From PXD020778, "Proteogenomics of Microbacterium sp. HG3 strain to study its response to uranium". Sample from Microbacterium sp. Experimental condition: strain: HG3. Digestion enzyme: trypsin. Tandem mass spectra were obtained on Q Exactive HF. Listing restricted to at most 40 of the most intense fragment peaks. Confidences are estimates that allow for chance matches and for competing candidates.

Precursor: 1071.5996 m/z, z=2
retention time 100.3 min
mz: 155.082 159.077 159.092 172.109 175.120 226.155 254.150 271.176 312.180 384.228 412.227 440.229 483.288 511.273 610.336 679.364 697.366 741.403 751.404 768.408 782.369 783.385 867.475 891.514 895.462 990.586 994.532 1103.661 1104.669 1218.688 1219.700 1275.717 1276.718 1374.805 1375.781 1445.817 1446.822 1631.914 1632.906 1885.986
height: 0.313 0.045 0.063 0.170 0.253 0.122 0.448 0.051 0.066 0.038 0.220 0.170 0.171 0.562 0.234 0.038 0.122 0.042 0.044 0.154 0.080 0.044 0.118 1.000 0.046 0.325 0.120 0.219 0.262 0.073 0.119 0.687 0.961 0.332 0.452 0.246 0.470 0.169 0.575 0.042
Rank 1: TGVPGVWAVGDIVPGLQLAHR, probability 98%
Mods: none | Molecular formula: C98H156N28O26 | Monoisotopic mass: 2141.1746 Da | Error: +4.7 ppm | Intensity explained: 68% | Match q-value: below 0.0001 | Neutral mass: 2141.185 Da | Order not fixed by the main ion series: T1-G2, V3-G5, P14-A19
Fragment ions:
ion	m/z
int. PG	155.082
b2+	159.077
Imm-W	159.092
y1+	175.120
int. GVP	254.150
y2+	312.180
a5+	384.228
b5+	412.227
int. PGVW	440.229
int. PGVWAV	610.336
b7-H2O+	679.364
b7+	697.366
b8+	768.408
b9+	867.475
y8+	891.514
y9+	990.586
y10+	1103.661
y10+ isotope	1104.669
y11+	1218.688
y12+	1275.717
y12+ isotope	1276.718
y13+	1374.805
y14+	1445.817
y15+	1631.914